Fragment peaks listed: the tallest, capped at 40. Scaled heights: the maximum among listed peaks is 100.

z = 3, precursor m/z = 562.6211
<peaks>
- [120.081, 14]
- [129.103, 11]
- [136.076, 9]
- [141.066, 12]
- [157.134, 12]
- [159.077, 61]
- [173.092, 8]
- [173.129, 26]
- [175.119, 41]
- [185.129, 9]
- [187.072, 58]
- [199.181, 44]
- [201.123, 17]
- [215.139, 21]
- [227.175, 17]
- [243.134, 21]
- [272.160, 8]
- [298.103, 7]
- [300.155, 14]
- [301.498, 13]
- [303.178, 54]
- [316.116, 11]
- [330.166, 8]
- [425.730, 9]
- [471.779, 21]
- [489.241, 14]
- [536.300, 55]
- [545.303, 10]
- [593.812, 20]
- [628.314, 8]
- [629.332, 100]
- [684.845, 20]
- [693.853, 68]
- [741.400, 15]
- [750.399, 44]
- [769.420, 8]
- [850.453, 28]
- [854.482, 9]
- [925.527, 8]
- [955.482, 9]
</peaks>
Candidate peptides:
1. DALEADEALLRGEQR (very high)
Modified residues: none | Chemical formula: C69H116N22O27 | Error: +2.0 ppm | Share of listed intensity explained: 81% | Bonds covered: 9 of 14 | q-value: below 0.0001 | From protein: Pyruvate dehydrogenase E1 component (aceE, A0ABY6I4F2) | Protein positions: 782-796 | Order not shown by the fragments: D1-A2, A8-R11, G12-E13
Ion assignments: y1 +R at 175.119 | y2 +Q at 303.178 | y4 +GE at 489.241 | y8^2+ at 471.779 | y9^2+ +E at 536.300 | y10^2+ +D at 593.812 | y11^2+ +A at 629.332 | y12^2+ +E at 693.853 | y13^2+ +L at 750.399 | b2 +DA at 187.072 | b3 +L at 300.155 | y5-17 at 628.314 | y6-17 at 741.400 | y7-17 at 854.482 | y8-17 at 925.527 | y12-18^2+ at 684.845 | a2 at 159.077 | a3 at 272.160 | internal AL-28 at 157.134 | internal AL at 185.129 | internal LL-28 at 199.181 | internal LE-28 at 215.139 | internal LL at 227.175 | internal LE at 243.134 | internal EAD-18 at 298.103 | internal EAD at 316.116

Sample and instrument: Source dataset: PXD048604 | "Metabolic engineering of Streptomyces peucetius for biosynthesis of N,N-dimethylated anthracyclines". Biological source: Streptomyces peucetius subsp. caesius. Digested with trypsin. Acquired on Q Exactive HF with HCD.